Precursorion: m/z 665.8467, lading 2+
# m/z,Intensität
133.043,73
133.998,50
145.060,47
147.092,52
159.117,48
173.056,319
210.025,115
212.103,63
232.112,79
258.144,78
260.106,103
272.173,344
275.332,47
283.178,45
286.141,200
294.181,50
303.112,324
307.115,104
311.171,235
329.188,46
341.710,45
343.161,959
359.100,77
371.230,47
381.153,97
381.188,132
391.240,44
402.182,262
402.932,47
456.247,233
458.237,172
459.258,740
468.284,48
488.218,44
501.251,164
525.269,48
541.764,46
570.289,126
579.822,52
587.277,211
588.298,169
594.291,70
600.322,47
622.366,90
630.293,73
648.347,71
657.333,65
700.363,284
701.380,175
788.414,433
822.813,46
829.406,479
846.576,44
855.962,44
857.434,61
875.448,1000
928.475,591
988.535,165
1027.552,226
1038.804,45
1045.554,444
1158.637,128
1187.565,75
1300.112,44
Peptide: (carb)-EIGISSLEPQSK
Conf.: 90%
Molecular formula: C56H95N15O22 | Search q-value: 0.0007 | Protein match: Lactamase (cbdbA1363, A0A916KNM1) | Position in protein: 180-191 | Neutral mass: 1329.679 Da | Order not shown by the fragments: P9-K12
Peaks accounted for: a1 145.060; b1 173.056; a2 258.144; b2 286.141; b3 343.161; int(IGIS) 371.230; b4 456.247; y4 459.258; b5-H2O 525.269; y5-H2O 570.289; y11++ 579.822; y5 588.298; prec-NH3++ 657.333; y6 701.380; y7 788.414; y8-H2O 857.434; y8 875.448; y9 988.535; y10-H2O 1027.552; y10 1045.554; y11 1158.637

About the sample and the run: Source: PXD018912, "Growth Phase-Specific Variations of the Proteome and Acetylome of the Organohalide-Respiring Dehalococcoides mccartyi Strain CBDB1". The sample was prepared from Dehalococcoides mccartyi CBDB1. The sample: strain: CBDB1; material: cells; medium: carbonate-buffered synthetic medium with acetate, hydrogen and 1,2,3-trichlorobenzene. The digestion used trypsin.